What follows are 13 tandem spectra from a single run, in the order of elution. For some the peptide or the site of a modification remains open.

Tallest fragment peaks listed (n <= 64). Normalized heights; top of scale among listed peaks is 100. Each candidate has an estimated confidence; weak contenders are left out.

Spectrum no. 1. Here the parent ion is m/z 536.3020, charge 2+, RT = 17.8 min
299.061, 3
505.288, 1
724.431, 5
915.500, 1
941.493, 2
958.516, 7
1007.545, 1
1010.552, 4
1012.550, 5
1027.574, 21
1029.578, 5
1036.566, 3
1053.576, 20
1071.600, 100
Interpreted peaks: {"b(6)": 724.431, "y(8)": 915.500, "prec": 1071.600}
What it could be:
1. RPGTRRESL | 90%
Monoisotopic mass: 1070.5945 Da | Mass error: -4.7 ppm | Cleavages seen: 2 of 8 | From protein: E3 ubiquitin-protein ligase RNF25 (RNF25, Q96BH1) | Taxon: Homo sapiens | Order not shown by the fragments: P2-R6, E7-L9

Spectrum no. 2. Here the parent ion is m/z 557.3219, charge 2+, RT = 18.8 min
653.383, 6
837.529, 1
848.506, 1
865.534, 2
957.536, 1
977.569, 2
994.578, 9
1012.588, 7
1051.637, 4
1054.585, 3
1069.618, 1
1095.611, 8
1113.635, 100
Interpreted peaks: {"b(5)": 653.383, "b(7)-NH3": 848.506, "b(7)": 865.534, "y(8)": 957.536, "b(8)-NH3": 977.569, "b(8)": 994.578, "prec": 1113.635}
What it could be:
1. RPRKDLVET | 90%
Monoisotopic mass: 1112.6302 Da | Mass error: -0.9 ppm | Cleavages seen: 4 of 8 | From protein: DNA-dependent metalloprotease SPRTN (SPRTN, Q9H040) | Taxon: Homo sapiens | Order not shown by the fragments: P2-D5, L6-V7

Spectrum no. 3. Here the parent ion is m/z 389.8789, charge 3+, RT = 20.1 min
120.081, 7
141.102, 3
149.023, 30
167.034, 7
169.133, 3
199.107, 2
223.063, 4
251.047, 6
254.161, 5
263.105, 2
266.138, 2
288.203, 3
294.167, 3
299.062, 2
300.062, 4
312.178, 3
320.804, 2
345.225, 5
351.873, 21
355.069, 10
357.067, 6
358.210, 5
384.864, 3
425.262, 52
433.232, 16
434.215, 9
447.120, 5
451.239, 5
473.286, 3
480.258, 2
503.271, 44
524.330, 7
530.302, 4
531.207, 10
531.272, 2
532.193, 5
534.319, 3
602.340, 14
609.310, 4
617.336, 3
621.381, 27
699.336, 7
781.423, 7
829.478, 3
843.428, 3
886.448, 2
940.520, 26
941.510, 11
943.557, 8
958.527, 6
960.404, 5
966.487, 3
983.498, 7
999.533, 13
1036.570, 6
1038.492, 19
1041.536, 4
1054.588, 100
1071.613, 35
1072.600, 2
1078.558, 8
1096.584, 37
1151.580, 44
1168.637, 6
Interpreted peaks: {"a(2)": 141.102, "y(2)": 288.203, "y(3)": 345.225, "y(4)": 473.286, "y(5)": 530.302, "y(6)": 617.336, "y(8)": 843.428, "y(9)": 999.533, "y(10)": 1096.584}
What it could be:
1. APRPESGQGRL | 90%
Monoisotopic mass: 1166.6156 Da | Mass error: -0.6 ppm | Cleavages seen: 8 of 10 | From protein: Uncharacterized protein C10orf143 (C10orf143, A0A1B0GUT2) | Taxon: Homo sapiens | Order not shown by the fragments: P4-E5, R10-L11

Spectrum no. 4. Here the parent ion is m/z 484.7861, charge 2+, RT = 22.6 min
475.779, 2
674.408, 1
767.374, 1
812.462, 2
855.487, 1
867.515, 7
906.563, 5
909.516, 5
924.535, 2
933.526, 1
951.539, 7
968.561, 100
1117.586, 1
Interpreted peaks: {"prec-H2O 2+": 475.779, "b(6)-NH3": 674.408, "y(8)": 812.462, "prec": 968.561}
What it could be:
1. RPRLPATGT | 60%

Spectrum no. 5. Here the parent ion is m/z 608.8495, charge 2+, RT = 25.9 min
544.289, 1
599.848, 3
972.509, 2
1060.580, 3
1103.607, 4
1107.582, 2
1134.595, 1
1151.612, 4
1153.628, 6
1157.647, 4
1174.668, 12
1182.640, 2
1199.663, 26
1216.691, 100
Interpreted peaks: {"prec-H2O 2+": 599.848, "b(7)": 972.509, "y(8)": 1060.580, "prec": 1216.691}
What it could be:
1. RPNERYRLL | 90%
Monoisotopic mass: 1215.6836 Da | Mass error: +0.7 ppm | Cleavages seen: 2 of 8 | From protein: Rho GTPase-activating protein 27 (ARHGAP27, Q6ZUM4) | Taxon: Homo sapiens | Order not shown by the fragments: P2-R7

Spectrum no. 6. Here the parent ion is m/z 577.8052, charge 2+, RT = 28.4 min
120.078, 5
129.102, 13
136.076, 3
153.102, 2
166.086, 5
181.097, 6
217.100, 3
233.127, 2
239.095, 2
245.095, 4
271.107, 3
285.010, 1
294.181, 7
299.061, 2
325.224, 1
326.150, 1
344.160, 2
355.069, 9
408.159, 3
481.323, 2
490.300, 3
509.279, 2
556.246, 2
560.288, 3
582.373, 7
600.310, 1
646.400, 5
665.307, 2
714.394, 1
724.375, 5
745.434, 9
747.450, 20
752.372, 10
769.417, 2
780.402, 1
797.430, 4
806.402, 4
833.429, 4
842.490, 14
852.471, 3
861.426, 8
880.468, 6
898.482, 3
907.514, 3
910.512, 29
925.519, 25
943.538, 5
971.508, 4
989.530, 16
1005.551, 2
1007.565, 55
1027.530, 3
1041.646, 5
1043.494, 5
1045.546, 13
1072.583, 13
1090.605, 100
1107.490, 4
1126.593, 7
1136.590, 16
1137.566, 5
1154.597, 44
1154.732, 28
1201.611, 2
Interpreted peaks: {"imm(Y)": 136.076, "y(1)": 166.086, "b(2)-CH4SO": 181.097, "a(2)": 217.100, "b(2)": 245.095, "y(2)": 294.181, "PVK internal": 325.224, "b(3)-CH4SO": 344.160, "b(3)": 408.159, "RPVK internal": 481.323, "y(4)": 490.300, "y(5)": 646.400, "b(5)": 665.307, "PYTRPV internal": 714.394, "y(6)": 747.450, "b(7)-CH4SO": 797.430, "a(7)": 833.429, "b(7)": 861.426, "y(7)": 910.512, "b(8)-CH4SO": 925.519, "b(8)-H2O": 971.508, "b(8)": 989.530, "y(8)": 1007.565, "prec": 1154.597}
What it could be:
1. M[Oxidation]PYTRPVKF | 99%
Monoisotopic mass: 1153.5954 Da | Mass error: +0.4 ppm | Cleavages seen: 7 of 8 | From protein: WD repeat-containing protein 44 (WDR44, Q5JSH3) | Taxon: Homo sapiens | Order not shown by the fragments: P6-V7

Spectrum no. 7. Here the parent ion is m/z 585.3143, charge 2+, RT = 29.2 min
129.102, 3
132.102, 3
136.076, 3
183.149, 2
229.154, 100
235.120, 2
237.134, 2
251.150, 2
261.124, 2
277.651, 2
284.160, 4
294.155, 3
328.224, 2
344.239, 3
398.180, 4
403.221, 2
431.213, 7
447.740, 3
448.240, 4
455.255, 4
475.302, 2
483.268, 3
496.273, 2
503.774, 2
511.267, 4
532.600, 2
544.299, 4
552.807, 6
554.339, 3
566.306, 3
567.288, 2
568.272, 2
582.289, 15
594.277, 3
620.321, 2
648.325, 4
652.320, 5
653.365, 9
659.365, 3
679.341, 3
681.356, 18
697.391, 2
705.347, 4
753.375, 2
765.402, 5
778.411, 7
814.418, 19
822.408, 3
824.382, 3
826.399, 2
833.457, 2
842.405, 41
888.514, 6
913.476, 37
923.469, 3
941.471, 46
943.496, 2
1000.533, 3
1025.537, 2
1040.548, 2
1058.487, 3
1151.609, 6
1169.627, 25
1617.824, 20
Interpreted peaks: {"y(1)": 132.102, "imm(Y)": 136.076, "y(2)": 229.154, "PH internal": 235.120, "HV internal": 237.134, "HI internal": 251.150, "b(2)": 261.124, "GHV internal": 294.155, "y(3)": 328.224, "b(3)": 398.180, "HGHV internal": 431.213, "y(8) 2+": 455.255, "a(4)": 483.268, "y(9) 2+": 503.774, "b(4)": 511.267, "b(5)": 648.325, "y(6)": 659.365, "PHIHGH internal": 679.341, "b(6)": 705.347, "b(7)-H2O": 824.382, "b(7)": 842.405, "a(8)": 913.476, "b(8)-H2O": 923.469, "b(8)": 941.471, "prec": 1169.627}
What it could be:
1. YPHIHGHVPL | 99%
Monoisotopic mass: 1168.6142 Da | Mass error: -0.1 ppm | Cleavages seen: 9 of 9 | From protein: Protein FAM193A (FAM193A, P78312) | Taxon: Homo sapiens | Order not shown by the fragments: none

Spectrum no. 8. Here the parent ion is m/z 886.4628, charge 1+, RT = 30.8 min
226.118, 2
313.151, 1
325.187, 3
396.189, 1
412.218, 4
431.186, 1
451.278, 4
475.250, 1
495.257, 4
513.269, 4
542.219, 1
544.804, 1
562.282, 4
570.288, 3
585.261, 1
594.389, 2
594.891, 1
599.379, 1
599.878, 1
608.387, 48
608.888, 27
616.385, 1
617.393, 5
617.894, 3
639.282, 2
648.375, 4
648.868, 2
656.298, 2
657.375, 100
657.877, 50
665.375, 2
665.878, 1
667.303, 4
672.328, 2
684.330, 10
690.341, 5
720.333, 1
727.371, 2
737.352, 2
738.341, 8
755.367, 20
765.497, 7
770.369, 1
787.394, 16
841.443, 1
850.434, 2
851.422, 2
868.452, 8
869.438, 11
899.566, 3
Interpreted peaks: {"PQS internal": 313.151, "b(3)": 325.187, "b(4)": 412.218, "y(5)": 475.250, "b(5)-H2O": 495.257, "b(5)": 513.269, "y(6)": 562.282, "b(6)": 570.288, "PQSTGN internal": 585.261, "b(7)-NH3": 667.303, "y(7)-H2O": 672.328, "b(7)": 684.330, "y(7)": 690.341, "a(8)": 727.371, "b(8)-H2O": 737.352, "b(8)-NH3": 738.341, "b(8)": 755.367, "y(8)-NH3": 770.369, "y(8)": 787.394, "prec-H2O": 868.452, "prec-NH3": 869.438}
What it could be:
1. VPQSTGNAL | 99%
Monoisotopic mass: 885.4556 Da | Mass error: -0.1 ppm | Cleavages seen: 8 of 8 | From protein: Apoptosis-stimulating of p53 protein 2 (TP53BP2, Q13625) | Taxon: Homo sapiens | Order not shown by the fragments: none

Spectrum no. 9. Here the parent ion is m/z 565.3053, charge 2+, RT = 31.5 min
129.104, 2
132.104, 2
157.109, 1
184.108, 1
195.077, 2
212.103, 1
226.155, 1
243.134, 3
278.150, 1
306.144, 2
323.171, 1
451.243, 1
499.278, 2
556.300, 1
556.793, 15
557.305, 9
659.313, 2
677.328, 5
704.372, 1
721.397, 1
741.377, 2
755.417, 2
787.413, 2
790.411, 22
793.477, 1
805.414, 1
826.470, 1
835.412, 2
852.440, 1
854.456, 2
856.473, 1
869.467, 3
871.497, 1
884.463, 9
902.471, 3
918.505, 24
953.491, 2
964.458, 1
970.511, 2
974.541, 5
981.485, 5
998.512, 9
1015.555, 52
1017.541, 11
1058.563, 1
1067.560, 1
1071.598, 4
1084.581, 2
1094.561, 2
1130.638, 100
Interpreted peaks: {"y(1)": 132.104, "a(2)": 184.108, "b(2)-NH3": 195.077, "b(2)": 212.103, "PK internal": 226.155, "y(2)-H2O": 243.134, "b(3)-NH3": 323.171, "y(7)-NH3 2+": 451.243, "y(8)-H2O 2+": 499.278, "prec-H2O 2+": 556.300, "prec-NH3 2+": 556.793, "y(5)-H2O": 659.313, "y(5)": 677.328, "b(6)-NH3": 721.397, "y(6)": 790.411, "b(7)-NH3": 852.440, "b(7)": 869.467, "y(7)": 918.505, "a(8)": 970.511, "b(8)-NH3": 981.485, "b(8)": 998.512, "y(8)": 1015.555}
What it could be:
1. NPKLREMEL | 99%
Monoisotopic mass: 1128.5961 Da | Mass error: -0.1 ppm | Cleavages seen: 6 of 8 | From protein: Trichoplein keratin filament-binding protein (TCHP, Q9BT92) | Taxon: Homo sapiens | Order not shown by the fragments: R5-M7

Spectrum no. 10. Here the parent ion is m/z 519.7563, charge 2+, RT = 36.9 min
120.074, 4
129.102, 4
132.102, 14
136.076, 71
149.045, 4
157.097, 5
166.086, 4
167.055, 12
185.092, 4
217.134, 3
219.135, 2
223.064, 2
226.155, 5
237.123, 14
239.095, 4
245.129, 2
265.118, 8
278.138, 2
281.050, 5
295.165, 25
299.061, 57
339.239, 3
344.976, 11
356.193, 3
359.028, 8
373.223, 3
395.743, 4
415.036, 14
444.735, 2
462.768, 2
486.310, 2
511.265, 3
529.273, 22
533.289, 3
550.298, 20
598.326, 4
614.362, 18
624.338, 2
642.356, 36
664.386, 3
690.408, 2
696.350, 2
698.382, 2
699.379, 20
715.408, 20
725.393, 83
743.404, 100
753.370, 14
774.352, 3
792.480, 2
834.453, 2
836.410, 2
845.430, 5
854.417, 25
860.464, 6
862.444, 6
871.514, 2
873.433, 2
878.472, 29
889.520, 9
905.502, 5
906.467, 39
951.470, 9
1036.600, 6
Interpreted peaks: {"a(2)": 157.097, "y(1)": 166.086, "b(2)": 185.092, "y(6)": 696.350, "y(7)": 753.370, "b(8)": 774.352, "y(8)-H2O": 836.410, "y(8)": 854.417, "y(9)": 951.470}
What it could be:
1. SPTGGRMSVF | 90%
Monoisotopic mass: 1037.4964 Da | Mass error: +1.6 ppm | Cleavages seen: 6 of 9 | From protein: Protein transport protein Sec24A (SEC24A, O95486) | Taxon: Homo sapiens | Order not shown by the fragments: G5-S8
Further peaks fit a co-eluting peptide: FPKIPPHSL/2 at m/z 518.30, with y(1) 132.102, y(2) 219.135, b(2) 245.129, y(3) 356.193, b(3) 373.223, b(4) 486.310, y(5) 550.298

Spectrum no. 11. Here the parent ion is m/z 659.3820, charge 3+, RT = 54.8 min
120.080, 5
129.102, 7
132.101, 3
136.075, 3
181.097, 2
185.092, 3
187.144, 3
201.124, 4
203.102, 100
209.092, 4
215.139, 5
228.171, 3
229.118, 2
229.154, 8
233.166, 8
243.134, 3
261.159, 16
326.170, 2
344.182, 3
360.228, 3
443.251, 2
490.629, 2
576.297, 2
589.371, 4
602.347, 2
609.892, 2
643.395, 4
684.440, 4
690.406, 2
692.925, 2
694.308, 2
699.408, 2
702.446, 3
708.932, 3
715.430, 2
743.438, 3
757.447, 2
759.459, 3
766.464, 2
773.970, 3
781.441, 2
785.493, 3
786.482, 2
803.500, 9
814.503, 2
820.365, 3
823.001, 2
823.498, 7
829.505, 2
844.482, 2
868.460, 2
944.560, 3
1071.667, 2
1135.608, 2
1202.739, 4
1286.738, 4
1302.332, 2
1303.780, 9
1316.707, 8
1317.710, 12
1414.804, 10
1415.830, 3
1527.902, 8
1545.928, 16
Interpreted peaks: {"imm(F)": 120.080, "y(2)-H2O": 185.092, "TL-CO internal": 187.144, "EV-CO internal": 201.124, "y(2)": 203.102, "TL internal": 215.139, "VK internal": 228.171, "EV internal": 229.118, "a(2)": 233.166, "LE internal": 243.134, "b(2)": 261.159, "VEP internal": 326.170, "TLE internal": 344.182, "b(3)": 360.228, "TLEV internal": 443.251, "b(5)": 589.371, "b(12)-H2O 2+": 643.395, "b(6)-H2O": 684.440, "b(6)": 702.446, "b(13) 2+": 708.932, "b(7)-H2O": 785.493, "b(7)-NH3": 786.482, "b(7)": 803.500, "b(15) 2+": 823.001, "b(10)-H2O": 1071.667, "b(11)": 1202.739, "b(12)": 1303.780, "b(14)-H2O": 1527.902, "b(14)": 1545.928}
What it could be:
1. IFVKTLTGKTITLEVEPS | 99%
Monoisotopic mass: 1975.1241 Da | Mass error: +0.0 ppm | Cleavages seen: 11 of 17 | Order not shown by the fragments: I1-F2, K4-T5, G8-I11, P17-S18

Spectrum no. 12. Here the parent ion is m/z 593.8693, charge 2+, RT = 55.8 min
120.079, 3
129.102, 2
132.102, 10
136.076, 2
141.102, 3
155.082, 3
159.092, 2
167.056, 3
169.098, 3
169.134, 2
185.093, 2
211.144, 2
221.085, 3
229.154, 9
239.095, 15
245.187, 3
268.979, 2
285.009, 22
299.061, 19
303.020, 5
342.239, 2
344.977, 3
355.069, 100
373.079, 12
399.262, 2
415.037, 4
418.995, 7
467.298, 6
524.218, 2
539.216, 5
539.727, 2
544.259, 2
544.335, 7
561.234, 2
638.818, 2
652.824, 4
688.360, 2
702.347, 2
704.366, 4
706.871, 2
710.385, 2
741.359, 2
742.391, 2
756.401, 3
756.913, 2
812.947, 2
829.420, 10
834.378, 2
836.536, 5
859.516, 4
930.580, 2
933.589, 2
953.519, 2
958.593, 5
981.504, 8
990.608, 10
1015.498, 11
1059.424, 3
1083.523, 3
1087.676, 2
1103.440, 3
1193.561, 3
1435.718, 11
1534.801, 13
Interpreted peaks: {"y(1)": 132.102, "a(2)": 169.134, "y(2)-H2O": 211.144, "y(2)": 229.154, "y(3)": 342.239, "y(4)": 399.262, "y(9) 2+": 467.298, "y(11) 2+": 544.335, "y(8)": 836.536, "y(9)": 933.589, "b(10)": 958.593, "y(10)": 990.608, "y(11)": 1087.676}
What it could be:
1. VPGPPARLGLPL | 99%
Monoisotopic mass: 1185.7234 Da | Mass error: +0.6 ppm | Cleavages seen: 8 of 11 | From protein: Semaphorin-7A (SEMA7A, O75326) | Taxon: Homo sapiens | Order not shown by the fragments: P5-L8

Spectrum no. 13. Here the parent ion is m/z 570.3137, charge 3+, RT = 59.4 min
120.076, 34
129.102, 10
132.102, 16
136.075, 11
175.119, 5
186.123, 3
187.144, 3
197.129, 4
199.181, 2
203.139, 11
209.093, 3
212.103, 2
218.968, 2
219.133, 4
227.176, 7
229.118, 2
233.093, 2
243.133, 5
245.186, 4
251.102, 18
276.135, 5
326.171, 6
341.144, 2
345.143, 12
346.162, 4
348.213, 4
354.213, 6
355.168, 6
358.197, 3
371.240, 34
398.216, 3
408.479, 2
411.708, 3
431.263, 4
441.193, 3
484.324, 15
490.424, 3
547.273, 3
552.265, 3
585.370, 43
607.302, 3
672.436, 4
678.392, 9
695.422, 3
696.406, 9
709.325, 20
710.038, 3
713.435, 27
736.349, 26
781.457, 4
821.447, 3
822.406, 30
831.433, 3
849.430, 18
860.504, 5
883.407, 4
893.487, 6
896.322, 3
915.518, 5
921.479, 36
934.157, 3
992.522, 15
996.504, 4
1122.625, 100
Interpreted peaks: {"imm(Y)": 136.075, "y(1)": 175.119, "y(3) 2+": 186.123, "a(2)": 251.102, "y(6)-H2O 2+": 348.213, "y(3)-NH3": 354.213, "y(3)": 371.240, "y(4)": 484.324, "y(5)": 585.370, "b(5)": 607.302, "y(6)-H2O": 695.422, "y(6)-NH3": 696.406, "y(6)": 713.435, "b(6)": 736.349, "b(7)-H2O": 831.433, "b(7)": 849.430, "y(7)": 860.504, "b(8)": 996.504}
What it could be:
1. DYSKIEIFQTLPVR | 99%
Monoisotopic mass: 1707.9196 Da | Mass error: -0.2 ppm | Cleavages seen: 8 of 13 | From protein: Neural cell adhesion molecule 2 (NCAM2, O15394) | Taxon: Homo sapiens | Order not shown by the fragments: D1-I5, P12-V13

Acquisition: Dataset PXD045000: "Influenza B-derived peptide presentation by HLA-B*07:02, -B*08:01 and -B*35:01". The sample was taken from Homo sapiens. The sample: strain: C1R.B*07:02; material: B-lymphoblastoid cells; genotype: transfected with HLA-B*07:02; treatment: uninfected; extract: HLA class I peptides immunopurified with W6/32 antibody; fraction: pool 7. Digestion protocol: none (no protease). The spectra were recorded on Q Exactive.